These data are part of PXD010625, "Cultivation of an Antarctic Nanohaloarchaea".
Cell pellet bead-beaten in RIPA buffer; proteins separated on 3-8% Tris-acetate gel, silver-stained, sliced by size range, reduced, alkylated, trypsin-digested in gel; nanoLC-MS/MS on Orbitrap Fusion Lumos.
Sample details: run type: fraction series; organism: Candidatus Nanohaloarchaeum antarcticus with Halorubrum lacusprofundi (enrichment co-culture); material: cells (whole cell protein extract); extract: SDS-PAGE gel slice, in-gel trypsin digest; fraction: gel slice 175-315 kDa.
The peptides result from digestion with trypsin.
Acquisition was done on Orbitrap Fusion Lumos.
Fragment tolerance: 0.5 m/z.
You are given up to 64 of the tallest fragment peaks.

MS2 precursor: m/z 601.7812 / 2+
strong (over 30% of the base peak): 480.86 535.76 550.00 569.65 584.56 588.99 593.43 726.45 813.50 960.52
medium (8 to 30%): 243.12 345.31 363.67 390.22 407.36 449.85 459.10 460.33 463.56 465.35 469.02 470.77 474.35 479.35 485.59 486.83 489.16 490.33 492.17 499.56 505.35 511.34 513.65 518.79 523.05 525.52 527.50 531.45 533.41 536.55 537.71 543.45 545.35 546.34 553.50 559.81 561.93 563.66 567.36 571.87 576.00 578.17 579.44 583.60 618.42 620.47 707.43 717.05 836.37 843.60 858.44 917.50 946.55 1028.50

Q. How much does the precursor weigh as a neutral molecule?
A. By the relation M = (m/z − 1.00728) × 2, M is 1201.548 Da.

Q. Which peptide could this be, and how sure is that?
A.
* NQFSHEDVAR (confidence 99%)

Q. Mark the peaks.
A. 243.12 [b2]; 345.31 [y3]; 390.22 [b3]; 407.36 [y7(2+)]; 460.33 [y4]; 480.86 [y8(2+)]; 726.45 [y6]; 813.50 [y7]; 858.44 [b7]; 960.52 [y8]; 1028.50 [b9]

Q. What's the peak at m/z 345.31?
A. For m/z 345.31, the assignment is y3: the last 3 residues (VAR), charge 1+.

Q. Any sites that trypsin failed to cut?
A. It has none.

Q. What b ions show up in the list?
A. b2, b3, b7 and b9.

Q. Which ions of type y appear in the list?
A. y3, y4, y6, y7 and y8.